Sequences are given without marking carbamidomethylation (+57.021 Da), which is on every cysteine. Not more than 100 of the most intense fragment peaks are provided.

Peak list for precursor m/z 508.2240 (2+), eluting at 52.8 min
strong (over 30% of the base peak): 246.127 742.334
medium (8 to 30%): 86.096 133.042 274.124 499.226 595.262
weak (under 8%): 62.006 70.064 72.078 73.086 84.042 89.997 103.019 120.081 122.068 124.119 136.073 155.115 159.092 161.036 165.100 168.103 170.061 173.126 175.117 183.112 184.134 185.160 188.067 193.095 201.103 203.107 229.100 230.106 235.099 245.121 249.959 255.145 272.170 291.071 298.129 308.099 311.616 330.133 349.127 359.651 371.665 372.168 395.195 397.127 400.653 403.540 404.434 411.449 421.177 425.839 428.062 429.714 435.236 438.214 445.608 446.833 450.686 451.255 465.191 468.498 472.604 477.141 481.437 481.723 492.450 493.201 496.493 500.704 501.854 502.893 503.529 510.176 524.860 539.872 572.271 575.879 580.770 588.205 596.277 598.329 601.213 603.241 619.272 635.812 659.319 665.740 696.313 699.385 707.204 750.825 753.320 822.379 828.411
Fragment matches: a2 (246.13), y5 (742.33), y4 (595.26), imm. L/I (86.10), b2 (274.12), a1 (133.04), precursor-H2O^2 (499.23), y2 (272.17), imm. F (120.08), imm. Y (136.07), imm. P (70.06), y3 (435.24), y1 (175.12), y2-NH3 (255.15), y5^2 (371.67), y4^2 (298.13)
What it could be:
1) CIFCYPR: highly likely, 90%
Share of listed intensity explained: 54%
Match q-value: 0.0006

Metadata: The sample analysed here came from Haloferax mediterranei ATCC 33500. Membrane pellet solubilised with Triton X-100, enriched by DEAE-Sepharose then Q-Sepharose; TCA precipitation, reduction, alkylation, trypsin in-solution digestion, C18 desalting; Agilent 1290 LC with AdvanceBio peptide mapping column, 6550 QTOF, positive ESI, Auto MS/MS top 20. Recorded for this sample: strain: R-4 (ATCC 33500); material: membrane fraction (detergent micelles); genotype: wild type; treatment: anaerobic with 50 mM nitrate (denitrifying); time: 6 days anaerobic incubation; medium: 20% salt water with 0.5% yeast extract; extract: Triton X-100 solubilised membrane proteins; method: reversed-phase peptide LC, positive ESI QTOF, Auto MS/MS. Cleaved with trypsin. The data were collected using CID fragmentation.